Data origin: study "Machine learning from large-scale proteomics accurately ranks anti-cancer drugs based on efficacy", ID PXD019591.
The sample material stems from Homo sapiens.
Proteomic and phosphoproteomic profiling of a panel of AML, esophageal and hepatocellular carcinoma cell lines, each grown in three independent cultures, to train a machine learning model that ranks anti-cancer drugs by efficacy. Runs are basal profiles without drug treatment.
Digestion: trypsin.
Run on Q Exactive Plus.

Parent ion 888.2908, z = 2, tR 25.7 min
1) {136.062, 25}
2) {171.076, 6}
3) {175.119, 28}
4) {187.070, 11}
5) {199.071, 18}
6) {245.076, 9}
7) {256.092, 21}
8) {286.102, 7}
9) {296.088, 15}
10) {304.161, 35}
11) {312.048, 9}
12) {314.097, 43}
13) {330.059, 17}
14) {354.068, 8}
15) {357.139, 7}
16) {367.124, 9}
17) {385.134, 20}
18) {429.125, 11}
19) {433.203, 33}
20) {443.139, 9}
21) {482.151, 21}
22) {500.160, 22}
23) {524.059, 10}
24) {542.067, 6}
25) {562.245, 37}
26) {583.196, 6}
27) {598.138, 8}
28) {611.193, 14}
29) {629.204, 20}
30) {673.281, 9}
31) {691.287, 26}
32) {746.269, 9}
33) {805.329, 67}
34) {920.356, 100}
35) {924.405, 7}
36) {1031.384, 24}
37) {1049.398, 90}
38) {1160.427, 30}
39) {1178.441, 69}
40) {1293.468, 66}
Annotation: 175.119 (y1) | 187.070 (b2) | 245.076 (internal ED) | 256.092 (b3-98) | 304.161 (y2) | 354.068 (b3) | 385.134 (b4-98) | 433.203 (y3) | 500.160 (b5-98) | 562.245 (y4) | 598.138 (b5) | 629.204 (b6-98) | 673.281 (y5-18) | 691.287 (y5) | 746.269 (y12-98^2) | 805.329 (y6) | 920.356 (y7) | 1031.384 (y8-18) | 1049.398 (y8) | 1160.427 (y9-18) | 1178.441 (y9) | 1293.468 (y10)
Matches:
* ADS(+79.97)EDEEDNEEEER	0.99
Mods: phosphorylation on S3
Chemical formula: C63H95N18O40P
Theoretical neutral mass: 1774.5691 Da
Explained intensity: 76%
Bond coverage: 12 of 13
Source protein: RRP12-like protein (RRP12, Q5JTH9)
Measured neutral mass: 1774.567 Da
Residues whose order the peaks leave open: A1-D2